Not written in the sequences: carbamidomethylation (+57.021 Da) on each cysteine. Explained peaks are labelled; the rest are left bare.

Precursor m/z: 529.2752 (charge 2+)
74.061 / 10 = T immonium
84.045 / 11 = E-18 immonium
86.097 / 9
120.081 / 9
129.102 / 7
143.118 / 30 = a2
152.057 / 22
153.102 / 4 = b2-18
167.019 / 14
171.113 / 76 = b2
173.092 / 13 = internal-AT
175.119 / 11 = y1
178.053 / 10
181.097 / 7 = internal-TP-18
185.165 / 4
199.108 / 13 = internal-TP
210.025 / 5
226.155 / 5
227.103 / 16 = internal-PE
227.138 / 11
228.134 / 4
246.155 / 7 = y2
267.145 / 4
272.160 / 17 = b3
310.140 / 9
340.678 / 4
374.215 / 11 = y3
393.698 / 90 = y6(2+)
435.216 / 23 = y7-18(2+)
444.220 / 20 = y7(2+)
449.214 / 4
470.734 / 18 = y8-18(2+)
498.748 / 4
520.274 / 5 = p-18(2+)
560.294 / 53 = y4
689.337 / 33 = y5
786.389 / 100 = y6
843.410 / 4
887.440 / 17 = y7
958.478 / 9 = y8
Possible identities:
  VATPEWQAR | 99%
Calculated monoisotopic mass: 1056.5352 Da
Cleavages seen: 8 of 8
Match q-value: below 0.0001
From protein: Probable malate:quinone oxidoreductase 1 (mqo1, Q9HYF4)
Species: Pseudomonas aeruginosa
Measured neutral mass: 1056.536 Da
Stretches of unproven order: none

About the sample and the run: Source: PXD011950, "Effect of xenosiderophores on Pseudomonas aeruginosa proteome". Sampled organism(s): Pseudomonas aeruginosa PAO1. enzyme=trypsin. Data were collected on Q Exactive.